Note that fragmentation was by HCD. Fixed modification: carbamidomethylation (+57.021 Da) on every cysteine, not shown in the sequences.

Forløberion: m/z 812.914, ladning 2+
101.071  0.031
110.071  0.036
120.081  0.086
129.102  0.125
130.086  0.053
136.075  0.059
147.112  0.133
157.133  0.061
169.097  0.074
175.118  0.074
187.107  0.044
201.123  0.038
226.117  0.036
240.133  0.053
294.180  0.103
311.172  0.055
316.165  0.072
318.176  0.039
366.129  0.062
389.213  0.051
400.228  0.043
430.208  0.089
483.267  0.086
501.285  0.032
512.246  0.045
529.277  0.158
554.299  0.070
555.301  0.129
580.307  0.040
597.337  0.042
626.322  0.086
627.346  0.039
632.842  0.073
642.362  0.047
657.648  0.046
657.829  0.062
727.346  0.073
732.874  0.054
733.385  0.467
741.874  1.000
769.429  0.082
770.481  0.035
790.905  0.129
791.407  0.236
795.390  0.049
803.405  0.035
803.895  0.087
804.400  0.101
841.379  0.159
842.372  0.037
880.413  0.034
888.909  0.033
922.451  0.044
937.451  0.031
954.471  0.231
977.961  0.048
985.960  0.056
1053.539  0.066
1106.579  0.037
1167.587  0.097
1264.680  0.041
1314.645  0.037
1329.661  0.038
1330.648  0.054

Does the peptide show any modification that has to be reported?
The answer is yes: carbamylation on the N-terminus.

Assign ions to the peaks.
y1+ +K: 147.112
y3+ +GN: 318.176
y4+ +A: 389.213
y8+: 727.346
y10+ +IN: 954.471
y11+ +V: 1053.539
y12+ +N: 1167.587
y13+ +F: 1314.645
y13++: 657.829
y15++ +PA: 741.874
b2+ +[+43.0058]-VP: 240.133
b3+ +A: 311.172
y1-H2O+: 129.102
y1-NH3+: 130.086
y10-NH3+: 937.451
y15-H2O++: 732.874
parent-NH3++: 804.400
internal-PA: 169.097
internal-PAF: 316.165
internal-PAFN: 430.208
internal-PAFNV: 529.277
internal-PAFNVI: 642.362
imm H: 110.071
imm F: 120.081

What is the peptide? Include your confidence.
[+43.0058]-VPAFNVINGGSHAGNK
Certainty: 0.99
Other contenders: -

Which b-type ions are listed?
b2 and b3.

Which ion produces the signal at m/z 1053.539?
m/z 1053.539 is assigned as y11+, that is, the last 11 residues (VINGGSHAGNK), charge 1+.

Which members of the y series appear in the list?
y1, y3, y4, y8, y10, y11, y12, y13 and y15.

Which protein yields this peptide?
Gamma-enolase (ENO2, P09104), residues 147 to 162 (shared; other genes: 2).